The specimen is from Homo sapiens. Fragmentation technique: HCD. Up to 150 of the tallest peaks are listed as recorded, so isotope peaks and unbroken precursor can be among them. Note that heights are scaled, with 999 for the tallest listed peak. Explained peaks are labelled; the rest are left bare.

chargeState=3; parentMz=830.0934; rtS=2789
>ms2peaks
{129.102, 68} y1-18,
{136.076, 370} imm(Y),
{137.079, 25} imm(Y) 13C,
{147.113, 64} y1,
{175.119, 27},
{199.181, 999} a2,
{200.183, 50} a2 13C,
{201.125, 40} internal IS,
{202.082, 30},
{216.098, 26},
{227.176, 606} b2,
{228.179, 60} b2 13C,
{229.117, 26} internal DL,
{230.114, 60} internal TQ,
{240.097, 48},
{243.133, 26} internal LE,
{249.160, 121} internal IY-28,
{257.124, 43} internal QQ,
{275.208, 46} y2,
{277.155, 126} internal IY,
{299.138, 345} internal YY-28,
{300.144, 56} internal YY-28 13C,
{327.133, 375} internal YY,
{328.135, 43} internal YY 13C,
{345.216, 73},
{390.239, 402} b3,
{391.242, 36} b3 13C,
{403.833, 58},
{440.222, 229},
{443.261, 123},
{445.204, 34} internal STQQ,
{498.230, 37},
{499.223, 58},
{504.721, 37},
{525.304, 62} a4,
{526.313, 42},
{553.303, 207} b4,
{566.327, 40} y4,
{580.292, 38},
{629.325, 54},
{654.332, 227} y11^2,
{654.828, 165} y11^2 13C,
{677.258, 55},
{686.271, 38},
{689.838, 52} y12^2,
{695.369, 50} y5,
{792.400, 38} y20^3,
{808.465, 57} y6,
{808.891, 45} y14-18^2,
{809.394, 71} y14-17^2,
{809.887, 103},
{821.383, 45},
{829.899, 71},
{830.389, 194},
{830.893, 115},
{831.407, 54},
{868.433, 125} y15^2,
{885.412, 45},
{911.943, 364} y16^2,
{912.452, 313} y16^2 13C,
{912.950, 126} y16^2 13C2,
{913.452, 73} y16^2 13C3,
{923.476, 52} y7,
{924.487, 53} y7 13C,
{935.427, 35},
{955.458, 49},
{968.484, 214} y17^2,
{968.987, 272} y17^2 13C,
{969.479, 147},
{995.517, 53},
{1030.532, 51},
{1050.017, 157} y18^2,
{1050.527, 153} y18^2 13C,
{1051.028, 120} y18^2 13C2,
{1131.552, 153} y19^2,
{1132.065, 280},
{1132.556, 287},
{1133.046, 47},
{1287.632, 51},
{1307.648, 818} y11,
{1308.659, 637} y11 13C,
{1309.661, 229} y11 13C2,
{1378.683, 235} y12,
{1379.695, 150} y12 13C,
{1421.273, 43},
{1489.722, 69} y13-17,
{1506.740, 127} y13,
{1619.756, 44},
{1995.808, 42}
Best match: LIYYISTQQAPSEADLEQYKK
Assignment confidence: secure, 99%
Calculated mass: 2487.2533 Da | Matched intensity: 78% | Bond coverage: 15 of 20 | Source protein: Sec1 family domain-containing protein 1 (SCFD1, Q8WVM8) | Taxon: Homo sapiens | Neutral mass: 2487.258 Da | Order not shown by the fragments: T7-Q8, P11-A14, Q18-Y19